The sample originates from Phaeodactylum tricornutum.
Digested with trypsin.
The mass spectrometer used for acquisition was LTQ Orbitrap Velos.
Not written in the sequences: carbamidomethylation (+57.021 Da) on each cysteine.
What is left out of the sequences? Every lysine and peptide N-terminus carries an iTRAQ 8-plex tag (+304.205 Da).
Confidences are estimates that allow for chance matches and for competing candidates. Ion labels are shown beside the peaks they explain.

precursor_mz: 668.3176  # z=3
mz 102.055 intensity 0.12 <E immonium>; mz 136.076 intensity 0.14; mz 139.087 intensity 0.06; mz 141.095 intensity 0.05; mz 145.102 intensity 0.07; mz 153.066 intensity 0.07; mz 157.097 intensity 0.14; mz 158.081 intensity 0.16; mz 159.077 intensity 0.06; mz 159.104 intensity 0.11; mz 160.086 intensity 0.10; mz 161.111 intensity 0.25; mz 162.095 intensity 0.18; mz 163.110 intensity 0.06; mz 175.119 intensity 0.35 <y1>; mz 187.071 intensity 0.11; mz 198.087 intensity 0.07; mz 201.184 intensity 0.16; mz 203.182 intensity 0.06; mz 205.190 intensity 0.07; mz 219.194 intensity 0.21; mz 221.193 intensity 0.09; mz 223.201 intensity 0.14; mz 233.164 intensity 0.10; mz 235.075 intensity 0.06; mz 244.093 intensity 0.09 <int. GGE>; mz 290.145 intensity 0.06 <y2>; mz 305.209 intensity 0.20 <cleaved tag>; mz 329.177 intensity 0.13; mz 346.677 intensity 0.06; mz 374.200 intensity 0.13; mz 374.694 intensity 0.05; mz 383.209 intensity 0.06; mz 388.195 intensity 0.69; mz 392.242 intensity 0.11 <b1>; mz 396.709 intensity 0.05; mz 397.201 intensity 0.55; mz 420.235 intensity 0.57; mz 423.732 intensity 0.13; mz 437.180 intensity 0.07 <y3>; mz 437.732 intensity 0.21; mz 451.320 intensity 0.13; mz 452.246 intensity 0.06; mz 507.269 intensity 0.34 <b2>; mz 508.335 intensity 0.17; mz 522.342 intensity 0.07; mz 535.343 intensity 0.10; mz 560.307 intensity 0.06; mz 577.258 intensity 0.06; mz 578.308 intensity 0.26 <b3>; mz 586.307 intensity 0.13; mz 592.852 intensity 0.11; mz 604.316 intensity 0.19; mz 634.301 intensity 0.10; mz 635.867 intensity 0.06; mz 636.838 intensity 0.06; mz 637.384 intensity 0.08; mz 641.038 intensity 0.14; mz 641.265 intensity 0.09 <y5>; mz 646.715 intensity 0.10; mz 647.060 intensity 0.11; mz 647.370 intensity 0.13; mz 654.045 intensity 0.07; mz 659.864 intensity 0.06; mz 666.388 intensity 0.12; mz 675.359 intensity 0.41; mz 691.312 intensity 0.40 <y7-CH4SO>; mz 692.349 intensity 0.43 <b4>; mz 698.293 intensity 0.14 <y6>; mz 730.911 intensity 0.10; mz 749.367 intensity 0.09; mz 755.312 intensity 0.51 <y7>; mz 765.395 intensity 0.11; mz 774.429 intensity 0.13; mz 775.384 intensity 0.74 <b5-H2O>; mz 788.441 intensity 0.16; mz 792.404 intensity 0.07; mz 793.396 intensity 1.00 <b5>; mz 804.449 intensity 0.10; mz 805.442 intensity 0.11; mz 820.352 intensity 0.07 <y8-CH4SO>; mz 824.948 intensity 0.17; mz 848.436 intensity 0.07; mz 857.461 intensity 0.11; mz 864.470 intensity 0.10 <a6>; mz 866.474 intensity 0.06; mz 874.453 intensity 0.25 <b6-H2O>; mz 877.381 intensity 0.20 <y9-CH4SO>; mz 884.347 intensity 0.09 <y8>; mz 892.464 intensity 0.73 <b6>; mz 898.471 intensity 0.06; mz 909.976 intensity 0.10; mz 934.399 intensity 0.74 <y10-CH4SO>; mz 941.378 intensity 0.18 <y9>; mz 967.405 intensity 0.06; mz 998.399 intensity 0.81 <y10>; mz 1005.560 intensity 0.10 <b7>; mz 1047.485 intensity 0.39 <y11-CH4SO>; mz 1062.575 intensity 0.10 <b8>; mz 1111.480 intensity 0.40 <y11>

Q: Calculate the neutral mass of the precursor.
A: The value is 2001.931 Da, the product of (m/z − 1.00728) and 3.

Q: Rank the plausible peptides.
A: SN[+0.9840]ANTVIGGEGGGFM[+15.9949]DR
Probability correct: 0.99
Other contenders: none

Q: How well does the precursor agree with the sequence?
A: Calculated m/z 668.3196 implies an error of -2.9 ppm.

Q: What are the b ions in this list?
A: b1, b2, b3, b4, b5, b6, b7 and b8.